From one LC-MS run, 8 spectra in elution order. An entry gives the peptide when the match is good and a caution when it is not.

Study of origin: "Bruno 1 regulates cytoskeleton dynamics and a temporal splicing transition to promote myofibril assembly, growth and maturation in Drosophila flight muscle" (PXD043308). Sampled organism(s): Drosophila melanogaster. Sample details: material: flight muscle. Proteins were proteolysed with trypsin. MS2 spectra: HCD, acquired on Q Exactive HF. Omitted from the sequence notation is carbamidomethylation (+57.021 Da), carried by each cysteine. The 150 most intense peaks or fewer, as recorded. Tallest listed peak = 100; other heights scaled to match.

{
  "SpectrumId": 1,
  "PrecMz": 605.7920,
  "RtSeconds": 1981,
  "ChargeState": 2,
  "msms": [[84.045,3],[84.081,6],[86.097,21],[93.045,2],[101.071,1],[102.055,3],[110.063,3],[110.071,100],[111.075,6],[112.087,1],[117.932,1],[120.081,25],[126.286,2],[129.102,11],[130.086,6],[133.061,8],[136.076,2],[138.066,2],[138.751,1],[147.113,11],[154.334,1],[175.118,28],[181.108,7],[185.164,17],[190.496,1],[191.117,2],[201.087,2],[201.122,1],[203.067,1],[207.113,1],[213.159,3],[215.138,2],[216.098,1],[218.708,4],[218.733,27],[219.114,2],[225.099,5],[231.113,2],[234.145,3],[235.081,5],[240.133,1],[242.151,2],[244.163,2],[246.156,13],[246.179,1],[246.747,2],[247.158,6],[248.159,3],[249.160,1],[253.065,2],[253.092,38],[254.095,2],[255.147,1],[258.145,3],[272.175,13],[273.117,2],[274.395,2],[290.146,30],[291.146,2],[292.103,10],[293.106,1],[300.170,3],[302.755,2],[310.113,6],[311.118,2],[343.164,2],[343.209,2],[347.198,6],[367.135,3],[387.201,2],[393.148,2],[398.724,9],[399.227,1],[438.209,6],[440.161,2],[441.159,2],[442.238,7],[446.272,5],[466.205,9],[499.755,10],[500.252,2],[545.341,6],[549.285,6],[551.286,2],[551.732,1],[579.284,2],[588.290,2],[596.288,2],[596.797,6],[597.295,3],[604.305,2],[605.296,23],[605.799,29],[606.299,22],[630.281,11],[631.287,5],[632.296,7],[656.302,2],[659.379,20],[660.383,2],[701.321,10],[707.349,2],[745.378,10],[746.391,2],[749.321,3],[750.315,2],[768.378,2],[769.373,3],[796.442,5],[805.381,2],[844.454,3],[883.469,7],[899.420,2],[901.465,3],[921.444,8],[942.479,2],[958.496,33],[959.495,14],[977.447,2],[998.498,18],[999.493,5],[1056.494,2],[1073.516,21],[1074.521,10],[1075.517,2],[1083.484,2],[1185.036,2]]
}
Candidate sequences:
* HDGGVIQVDDR, 0.75
Annotated peaks: {"84.05": "immonium Q-NH3", "86.10": "immonium L/I", "101.07": "immonium Q", "110.07": "immonium H", "111.08": "immonium H+i", "112.09": "immonium R-NH3", "175.12": "y1", "185.16": "internal VI-CO", "213.16": "internal VI", "225.10": "a2", "235.08": "b2-H2O", "242.15": "internal IQ", "253.09": "b2", "254.10": "b2+i", "273.12": "y2-NH3", "290.15": "y2", "291.15": "y2+i", "292.10": "b3-H2O", "293.11": "b3-H2O+i", "310.11": "b3", "311.12": "b3+i", "367.14": "b4", "438.21": "a5", "442.24": "y8-H2O(2+)", "466.21": "b5", "579.28": "b6", "596.80": "precursor-H2O(2+)", "597.30": "precursor-H2O(2+)+i", "632.30": "y5", "707.35": "b7", "745.38": "y6", "844.45": "y7", "883.47": "y8-H2O", "901.47": "y8", "921.44": "b9", "958.50": "y9", "959.50": "y9+i", "1056.49": "y10-NH3", "1073.52": "y10", "1074.52": "y10+i", "1075.52": "y10+2i"}

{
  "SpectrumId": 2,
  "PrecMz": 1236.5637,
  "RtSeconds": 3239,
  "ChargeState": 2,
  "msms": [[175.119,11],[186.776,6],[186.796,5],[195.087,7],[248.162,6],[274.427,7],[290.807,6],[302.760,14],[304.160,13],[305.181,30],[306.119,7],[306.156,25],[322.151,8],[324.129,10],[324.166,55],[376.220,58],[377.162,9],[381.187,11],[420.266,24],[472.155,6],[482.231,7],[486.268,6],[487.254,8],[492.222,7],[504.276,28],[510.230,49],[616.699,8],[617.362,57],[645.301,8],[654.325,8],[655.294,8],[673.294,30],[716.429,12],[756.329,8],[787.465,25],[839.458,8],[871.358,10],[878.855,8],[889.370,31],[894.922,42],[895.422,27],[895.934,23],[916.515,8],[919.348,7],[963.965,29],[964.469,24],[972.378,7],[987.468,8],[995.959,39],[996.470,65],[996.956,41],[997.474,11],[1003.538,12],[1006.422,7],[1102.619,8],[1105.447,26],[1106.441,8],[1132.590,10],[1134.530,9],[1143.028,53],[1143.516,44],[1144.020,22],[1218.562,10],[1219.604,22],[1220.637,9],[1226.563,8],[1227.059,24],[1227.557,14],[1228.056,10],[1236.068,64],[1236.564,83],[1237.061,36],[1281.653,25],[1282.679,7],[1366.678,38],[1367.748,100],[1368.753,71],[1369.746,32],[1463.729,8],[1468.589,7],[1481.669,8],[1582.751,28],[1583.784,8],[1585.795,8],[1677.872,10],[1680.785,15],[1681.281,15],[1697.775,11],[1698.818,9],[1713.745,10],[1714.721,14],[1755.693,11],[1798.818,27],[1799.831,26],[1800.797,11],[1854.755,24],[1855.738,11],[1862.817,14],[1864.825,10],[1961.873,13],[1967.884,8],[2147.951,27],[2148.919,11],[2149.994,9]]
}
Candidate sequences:
* SVHGEYTDTDFSESEAVLQAGTK at M+1, 0.99
Backbone bonds with an ion: 19 of 22
Annotated peaks: {"195.09": "internal HG", "248.16": "y2", "305.18": "y3", "306.12": "internal HGE-H2O", "306.16": "b3-H2O", "324.13": "internal HGE", "324.17": "b3", "376.22": "y4", "381.19": "b4", "486.27": "y5-H2O", "487.25": "y5-NH3", "492.22": "b5-H2O", "504.28": "y5", "510.23": "b5", "617.36": "y6", "645.30": "a6", "655.29": "b6-H2O", "673.29": "b6", "716.43": "y7", "756.33": "b7-H2O", "787.47": "y8", "871.36": "b8-H2O", "889.37": "b8", "916.52": "y9", "1003.54": "y10", "1105.45": "b10", "1132.59": "y11", "1143.03": "y21(2+)", "1219.60": "y12", "1227.06": "precursor-H2O(2+)", "1227.56": "precursor-H2O(2+)+i", "1228.06": "precursor-H2O(2+)+2i", "1236.07": "precursor(2+)", "1236.56": "precursor(2+)+i", "1237.06": "precursor(2+)+2i", "1366.68": "y13", "1468.59": "b13", "1582.75": "y15", "1680.79": "y16-NH3", "1697.78": "y16", "1755.69": "b16", "1798.82": "y17", "1799.83": "y17+i", "1854.76": "b17", "1961.87": "y18", "1967.88": "b18", "2147.95": "y20", "2148.92": "b20-H2O"}

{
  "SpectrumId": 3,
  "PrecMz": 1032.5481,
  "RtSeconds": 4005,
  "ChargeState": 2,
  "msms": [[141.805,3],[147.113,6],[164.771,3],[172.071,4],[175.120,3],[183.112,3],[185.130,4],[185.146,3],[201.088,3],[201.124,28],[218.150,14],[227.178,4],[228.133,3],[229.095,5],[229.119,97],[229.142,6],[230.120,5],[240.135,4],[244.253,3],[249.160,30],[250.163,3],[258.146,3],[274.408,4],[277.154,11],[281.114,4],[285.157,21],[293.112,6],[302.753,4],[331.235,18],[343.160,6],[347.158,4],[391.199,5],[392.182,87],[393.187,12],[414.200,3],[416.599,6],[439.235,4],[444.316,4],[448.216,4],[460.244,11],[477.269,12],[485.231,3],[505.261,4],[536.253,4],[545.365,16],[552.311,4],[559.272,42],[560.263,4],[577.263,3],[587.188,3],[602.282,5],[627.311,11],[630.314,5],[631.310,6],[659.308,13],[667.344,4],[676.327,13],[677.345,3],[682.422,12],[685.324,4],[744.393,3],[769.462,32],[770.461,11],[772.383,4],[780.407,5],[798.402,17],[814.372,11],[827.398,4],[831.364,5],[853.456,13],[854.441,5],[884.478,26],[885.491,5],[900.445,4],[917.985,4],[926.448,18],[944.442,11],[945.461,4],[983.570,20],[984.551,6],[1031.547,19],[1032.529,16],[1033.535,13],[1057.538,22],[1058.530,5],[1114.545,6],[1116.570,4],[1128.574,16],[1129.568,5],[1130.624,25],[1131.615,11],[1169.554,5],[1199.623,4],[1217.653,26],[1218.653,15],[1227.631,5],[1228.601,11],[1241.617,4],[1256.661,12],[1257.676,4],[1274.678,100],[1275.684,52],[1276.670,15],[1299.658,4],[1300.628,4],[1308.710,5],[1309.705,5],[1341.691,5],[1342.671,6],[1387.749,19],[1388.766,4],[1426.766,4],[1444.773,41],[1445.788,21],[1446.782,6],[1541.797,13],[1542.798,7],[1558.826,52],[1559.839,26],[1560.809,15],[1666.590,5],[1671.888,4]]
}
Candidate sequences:
* VEYINGLGSFVDSHTLLAK at M+1, 0.99
Backbone bonds with an ion: 17 of 18
Protein match: Thioredoxin reductase 1, mitochondrial (Trxr1, P91938)
Taxon: Drosophila melanogaster
Annotated peaks: {"147.11": "y1", "172.07": "internal NG", "185.13": "internal LA", "201.12": "a2", "218.15": "y2", "228.13": "internal IN", "229.12": "b2", "230.12": "b2+i", "240.14": "internal LGS-H2O", "249.16": "internal YI-CO", "250.16": "internal YI-CO+i", "258.15": "internal LGS", "277.15": "internal YI", "285.16": "internal ING", "293.11": "internal EY", "331.24": "y3", "391.20": "internal YIN", "392.18": "b3", "393.19": "b3+i", "444.32": "y4", "448.22": "internal YING", "477.27": "a4", "505.26": "b4", "545.37": "y5", "602.28": "b5-NH3", "659.31": "b6-NH3", "676.33": "b6", "682.42": "y6", "769.46": "y7", "770.46": "y7+i", "772.38": "b7-NH3", "884.48": "y8", "917.99": "y17(2+)", "983.57": "y9", "1130.62": "y10", "1199.62": "y11-H2O", "1217.65": "y11", "1218.65": "y11+i", "1256.66": "y12-H2O", "1274.68": "y12", "1275.68": "y12+i", "1387.75": "y13", "1426.77": "y14-H2O", "1444.77": "y14", "1445.79": "y14+i", "1446.78": "y14+2i", "1541.80": "y15-NH3", "1542.80": "y15-NH3+i", "1558.83": "y15", "1559.84": "y15+i", "1671.89": "y16"}

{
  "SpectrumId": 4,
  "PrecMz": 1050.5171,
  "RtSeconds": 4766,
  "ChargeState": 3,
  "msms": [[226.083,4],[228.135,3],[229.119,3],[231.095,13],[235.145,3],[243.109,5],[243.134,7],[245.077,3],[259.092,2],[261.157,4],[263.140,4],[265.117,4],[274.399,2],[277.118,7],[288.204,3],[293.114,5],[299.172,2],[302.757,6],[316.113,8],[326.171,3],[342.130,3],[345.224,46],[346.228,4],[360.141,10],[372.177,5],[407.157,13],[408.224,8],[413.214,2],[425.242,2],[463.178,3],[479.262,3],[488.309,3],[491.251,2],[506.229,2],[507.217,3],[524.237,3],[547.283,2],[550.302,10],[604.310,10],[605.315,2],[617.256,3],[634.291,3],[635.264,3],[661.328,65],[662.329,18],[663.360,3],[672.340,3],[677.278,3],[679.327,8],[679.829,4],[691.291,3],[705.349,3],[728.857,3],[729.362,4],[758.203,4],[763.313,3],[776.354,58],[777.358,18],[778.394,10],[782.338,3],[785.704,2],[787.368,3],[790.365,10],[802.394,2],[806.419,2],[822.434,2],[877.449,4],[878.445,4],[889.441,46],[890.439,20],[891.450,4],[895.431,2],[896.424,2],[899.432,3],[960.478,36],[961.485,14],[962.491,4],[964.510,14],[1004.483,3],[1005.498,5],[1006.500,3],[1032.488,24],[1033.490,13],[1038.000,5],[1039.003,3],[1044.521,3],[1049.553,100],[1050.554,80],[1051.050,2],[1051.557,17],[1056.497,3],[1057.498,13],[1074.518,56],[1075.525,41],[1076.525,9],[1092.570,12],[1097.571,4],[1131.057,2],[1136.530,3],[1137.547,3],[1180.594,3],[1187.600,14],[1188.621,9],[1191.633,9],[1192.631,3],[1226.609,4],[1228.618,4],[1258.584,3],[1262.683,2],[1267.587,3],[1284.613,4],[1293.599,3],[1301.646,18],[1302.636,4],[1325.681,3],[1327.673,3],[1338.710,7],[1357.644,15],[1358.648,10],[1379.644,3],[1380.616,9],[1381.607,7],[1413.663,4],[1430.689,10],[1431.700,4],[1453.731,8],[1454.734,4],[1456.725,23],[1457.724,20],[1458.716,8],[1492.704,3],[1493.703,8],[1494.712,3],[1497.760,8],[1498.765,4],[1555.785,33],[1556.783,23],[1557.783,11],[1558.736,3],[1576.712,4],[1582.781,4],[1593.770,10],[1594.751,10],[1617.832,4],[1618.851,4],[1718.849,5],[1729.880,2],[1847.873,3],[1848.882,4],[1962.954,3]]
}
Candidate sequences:
* TEEFQFLHPEVVVYENLNALDGGSDGLR at M+1, 0.99
Backbone bonds with an ion: 23 of 27
Annotated peaks: {"228.14": "internal NL", "229.12": "internal EV", "231.10": "b2", "235.15": "internal VY-CO", "259.09": "internal EE", "263.14": "internal VY", "265.12": "internal YE-CO", "277.12": "internal EF", "288.20": "y2", "293.11": "internal YE", "299.17": "internal LNA", "326.17": "internal PEV", "342.13": "b3-H2O", "345.22": "y3", "346.23": "y3+i", "360.14": "b3", "407.16": "internal YEN", "413.21": "internal NLNA", "425.24": "internal PEVV", "491.25": "internal VVYE", "506.23": "internal VYEN", "507.22": "b4", "547.28": "y5", "604.31": "y6", "605.32": "y6+i", "617.26": "b5-H2O", "635.26": "b5", "661.33": "y7", "662.33": "y7+i", "679.33": "b11(2+)", "679.83": "b11(2+)+i", "728.86": "b12(2+)", "729.36": "b12(2+)+i", "776.35": "y8", "777.36": "y8+i", "778.39": "b13(2+)", "782.34": "b6", "889.44": "y9", "890.44": "y9+i", "891.45": "y9+2i", "895.43": "b7", "960.48": "y10", "961.49": "y10+i", "962.49": "y10+2i", "1004.48": "a8", "1032.49": "b8", "1033.49": "b8+i", "1038.00": "b17(2+)", "1056.50": "y11-H2O", "1057.50": "y11-NH3", "1074.52": "y11", "1075.53": "y11+i", "1076.53": "y11+2i", "1187.60": "y12", "1258.58": "b10", "1284.61": "y13-NH3", "1301.65": "y13", "1357.64": "b11", "1358.65": "b11+i", "1413.66": "y14-NH3", "1430.69": "y14", "1431.70": "y14+i", "1456.73": "b12", "1457.72": "b12+i", "1458.72": "b12+2i", "1555.79": "b13", "1556.78": "b13+i", "1557.78": "b13+2i", "1576.71": "y15-NH3", "1593.77": "y15", "1718.85": "b14", "1847.87": "b15", "1848.88": "b15+i"}

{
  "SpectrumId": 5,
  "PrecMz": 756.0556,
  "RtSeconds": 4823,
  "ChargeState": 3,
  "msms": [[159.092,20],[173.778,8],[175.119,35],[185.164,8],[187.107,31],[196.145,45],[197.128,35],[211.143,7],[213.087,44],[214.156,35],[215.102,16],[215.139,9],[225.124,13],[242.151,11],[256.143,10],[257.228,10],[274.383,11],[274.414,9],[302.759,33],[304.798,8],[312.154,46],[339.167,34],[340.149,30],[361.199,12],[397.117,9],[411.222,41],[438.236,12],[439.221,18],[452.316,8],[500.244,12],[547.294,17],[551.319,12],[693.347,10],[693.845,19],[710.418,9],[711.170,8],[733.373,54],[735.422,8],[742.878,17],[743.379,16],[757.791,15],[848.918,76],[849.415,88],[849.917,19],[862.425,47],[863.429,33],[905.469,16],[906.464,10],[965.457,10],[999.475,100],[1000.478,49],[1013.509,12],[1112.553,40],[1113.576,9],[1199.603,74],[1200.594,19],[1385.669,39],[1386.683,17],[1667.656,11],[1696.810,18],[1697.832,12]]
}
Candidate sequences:
* QLDVLPDVWSLHEWSVWR at M+1, 0.99
Backbone bonds with an ion: 13 of 17
Protein match: GH04973p (Dmel\CG10194, Q9VIV6)
Taxon: Drosophila melanogaster
Annotated peaks: {"159.09": "immonium W", "175.12": "y1", "187.11": "internal SV", "211.14": "internal LP", "213.09": "internal PD", "214.16": "a2", "215.10": "internal DV", "225.12": "b2-NH3", "242.15": "b2", "312.15": "internal PDV", "339.17": "b3-H2O", "340.15": "b3-NH3", "361.20": "y2", "438.24": "b4-H2O", "439.22": "b4-NH3", "500.24": "y7(2+)", "547.29": "y4", "551.32": "b5-H2O", "693.35": "y10(2+)", "693.85": "b12-NH3(2+)", "733.37": "y5", "742.88": "y11(2+)", "743.38": "y11(2+)+i", "848.92": "y13(2+)", "849.42": "y13(2+)+i", "849.92": "y13(2+)+2i", "862.43": "y6", "863.43": "y6+i", "905.47": "y14(2+)", "999.48": "y7", "1000.48": "y7+i", "1112.55": "y8", "1199.60": "y9", "1385.67": "y10", "1386.68": "y10+i", "1696.81": "y13"}

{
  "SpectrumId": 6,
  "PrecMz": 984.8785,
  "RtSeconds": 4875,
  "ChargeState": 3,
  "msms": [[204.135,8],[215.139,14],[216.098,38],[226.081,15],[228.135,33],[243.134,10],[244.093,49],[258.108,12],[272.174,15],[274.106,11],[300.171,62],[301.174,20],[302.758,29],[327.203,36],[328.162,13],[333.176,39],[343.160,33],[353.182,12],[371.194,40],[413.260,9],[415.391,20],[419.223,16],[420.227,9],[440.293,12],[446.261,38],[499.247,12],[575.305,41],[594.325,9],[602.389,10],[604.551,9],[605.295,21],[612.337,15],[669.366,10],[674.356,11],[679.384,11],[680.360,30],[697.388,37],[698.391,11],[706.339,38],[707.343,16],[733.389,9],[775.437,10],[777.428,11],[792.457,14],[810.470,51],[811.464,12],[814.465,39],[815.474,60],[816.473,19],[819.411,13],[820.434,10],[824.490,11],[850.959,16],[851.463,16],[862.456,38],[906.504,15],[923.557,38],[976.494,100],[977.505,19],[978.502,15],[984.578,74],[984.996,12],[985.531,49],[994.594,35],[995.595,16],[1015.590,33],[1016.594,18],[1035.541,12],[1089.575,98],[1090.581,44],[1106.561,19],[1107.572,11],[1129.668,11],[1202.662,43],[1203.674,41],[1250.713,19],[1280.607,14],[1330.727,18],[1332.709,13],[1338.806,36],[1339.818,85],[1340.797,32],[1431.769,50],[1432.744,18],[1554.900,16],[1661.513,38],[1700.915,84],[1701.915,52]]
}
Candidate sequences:
* QVVIQELLAQQPTATQLLNSTVELGEK at M+2, 0.98
Backbone bonds with an ion: 17 of 26
Protein match: Muscle-specific protein 300 kDa (Msp300, M9MRD1)
Taxon: Drosophila melanogaster
Annotated peaks: {"215.14": "internal EL-CO", "228.14": "b2", "243.13": "internal EL", "258.11": "internal QE", "327.20": "b3", "328.16": "internal AQQ", "333.18": "y3", "353.18": "internal IQE-H2O", "371.19": "internal IQE", "440.29": "b4", "446.26": "y4", "575.31": "y5", "612.34": "internal PTATQL", "679.38": "b6-H2O", "680.36": "b6-NH3", "697.39": "b6", "698.39": "b6+i", "792.46": "b7-H2O", "810.47": "b7", "850.96": "y16(2+)", "851.46": "y16(2+)+i", "862.46": "y8", "923.56": "b8", "976.49": "y9", "977.51": "y9+i", "978.50": "y9+2i", "994.59": "b9", "995.60": "b9+i", "1089.58": "y10", "1090.58": "y10+i", "1202.66": "y11", "1203.67": "y11+i", "1250.71": "b11", "1330.73": "y12", "1431.77": "y13", "1700.92": "y16", "1701.92": "y16+i"}

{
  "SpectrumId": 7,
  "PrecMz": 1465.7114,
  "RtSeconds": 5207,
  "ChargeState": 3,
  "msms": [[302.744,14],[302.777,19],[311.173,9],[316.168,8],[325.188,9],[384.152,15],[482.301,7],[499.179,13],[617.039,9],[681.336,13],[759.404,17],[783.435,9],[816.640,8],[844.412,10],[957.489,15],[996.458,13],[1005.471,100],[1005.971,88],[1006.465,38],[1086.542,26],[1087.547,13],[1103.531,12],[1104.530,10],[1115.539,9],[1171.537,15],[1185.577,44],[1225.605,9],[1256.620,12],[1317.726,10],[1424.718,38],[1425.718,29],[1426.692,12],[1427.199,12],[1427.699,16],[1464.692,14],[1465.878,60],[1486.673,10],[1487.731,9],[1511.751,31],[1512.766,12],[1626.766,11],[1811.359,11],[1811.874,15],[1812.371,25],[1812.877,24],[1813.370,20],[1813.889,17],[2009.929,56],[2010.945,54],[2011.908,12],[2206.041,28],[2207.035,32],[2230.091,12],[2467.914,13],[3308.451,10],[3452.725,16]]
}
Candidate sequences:
* MAIPTIGIVDSNCNPNLITYPVPGNDDSPAAVELYCNLFK at M+2, 0.50
* MAIPTIGIVDSNCNPN[+0.9840]LITYPVPGNDDSPAAVELYCNLFK at M+1, 0.20
* MAIPTIGIVDSN[+0.9840]CNPNLITYPVPGNDDSPAAVELYCNLFK at M+1, 0.10
* MAIPTIGIVDSNCN[+0.9840]PNLITYPVPGNDDSPAAVELYCNLFK at M+1, 0.10
Protein match: Small ribosomal subunit protein uS2m (mRpS2, Q8MSS7)
Taxon: Drosophila melanogaster
Annotated peaks for the first candidate: {"316.17": "b3", "325.19": "internal PNL", "384.15": "internal PGND", "499.18": "internal PGNDD", "681.34": "y5", "844.41": "y6", "957.49": "y7", "996.46": "y18-H2O(2+)", "1005.47": "y18(2+)", "1005.97": "y18(2+)+i", "1006.47": "y18(2+)+2i", "1086.54": "y8", "1087.55": "y8+i", "1103.53": "y20(2+)", "1185.58": "y9", "1256.62": "y10", "1424.72": "y12", "1425.72": "y12+i", "1486.67": "b14", "1511.75": "y13", "1512.77": "y13+i", "1626.77": "y14", "2009.93": "y18", "2010.95": "y18+i", "2206.04": "y20", "2207.04": "y20+i"}

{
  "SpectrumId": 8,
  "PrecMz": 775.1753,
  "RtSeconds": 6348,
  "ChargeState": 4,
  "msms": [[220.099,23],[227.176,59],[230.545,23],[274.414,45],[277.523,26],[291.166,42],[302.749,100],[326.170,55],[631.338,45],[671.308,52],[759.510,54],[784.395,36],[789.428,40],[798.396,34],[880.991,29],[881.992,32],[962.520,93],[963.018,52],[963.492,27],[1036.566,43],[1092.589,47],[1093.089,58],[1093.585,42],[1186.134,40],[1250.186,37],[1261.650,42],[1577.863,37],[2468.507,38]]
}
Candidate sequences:
* LLSSPVESVLFYAITTLHNLLLHQDGSK at M+2, 0.90
Backbone bonds with an ion: 9 of 27
Protein match: Armadillo segment polarity protein (arm, P18824)
Taxon: Drosophila melanogaster
Annotated peaks: {"227.18": "b2", "291.17": "y3", "326.17": "internal PVE", "631.34": "y11(2+)", "671.31": "y6", "784.40": "y7", "880.99": "y16(2+)", "962.52": "y17(2+)", "963.02": "y17(2+)+i", "1092.59": "y19(2+)", "1093.09": "y19(2+)+i", "1093.59": "y19(2+)+2i", "1250.19": "y22(2+)", "1261.65": "y11"}